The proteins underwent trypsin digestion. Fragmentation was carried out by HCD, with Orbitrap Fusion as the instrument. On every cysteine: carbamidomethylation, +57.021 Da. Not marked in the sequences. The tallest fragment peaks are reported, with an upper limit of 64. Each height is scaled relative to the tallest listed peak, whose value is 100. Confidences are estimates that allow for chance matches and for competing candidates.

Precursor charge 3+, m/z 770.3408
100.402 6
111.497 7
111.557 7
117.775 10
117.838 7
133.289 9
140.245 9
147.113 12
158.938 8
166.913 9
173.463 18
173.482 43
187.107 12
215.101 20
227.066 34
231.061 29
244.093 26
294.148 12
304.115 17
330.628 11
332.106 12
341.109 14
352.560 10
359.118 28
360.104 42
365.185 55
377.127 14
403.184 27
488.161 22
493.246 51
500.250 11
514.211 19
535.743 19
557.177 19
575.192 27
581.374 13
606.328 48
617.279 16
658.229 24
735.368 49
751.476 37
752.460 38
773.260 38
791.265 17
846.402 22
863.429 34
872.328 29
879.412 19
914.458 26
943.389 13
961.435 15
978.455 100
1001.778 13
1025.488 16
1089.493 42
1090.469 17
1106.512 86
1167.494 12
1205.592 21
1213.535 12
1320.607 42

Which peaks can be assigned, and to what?
147.113  y(1)
294.148  y(2)
365.185  y(3)
493.246  y(4)
606.328  y(5)
735.368  y(6)
863.429  y(7)
978.455  y(8)
1106.512  y(9)
1205.592  y(10)
1320.607  y(11)
360.104  b(3)
488.161  b(4)
575.192  b(5)
791.265  b(7)
846.402  y(7)-NH3
914.458  y(8)-CH4SO
961.435  y(8)-NH3
1089.493  y(9)-NH3
227.066  b(2)-H2O
557.177  b(5)-H2O
658.229  b(6)-H2O
773.260  b(7)-H2O
872.328  b(8)-H2O
332.106  a(3)
187.107  int. DV-CO
215.101  int. DV
231.061  int. DD
244.093  int. DQ
304.115  int. STD
359.118  int. DDQ
403.184  int. STDV

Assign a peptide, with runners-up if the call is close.
[Acetyl]-SDDQSTDVVDVQDQELQAM[Oxidation]K [99%]

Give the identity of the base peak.
The peak at m/z 978.455 is assigned to y(8), which represents the last 8 residues (DQELQAMK), charge 1+.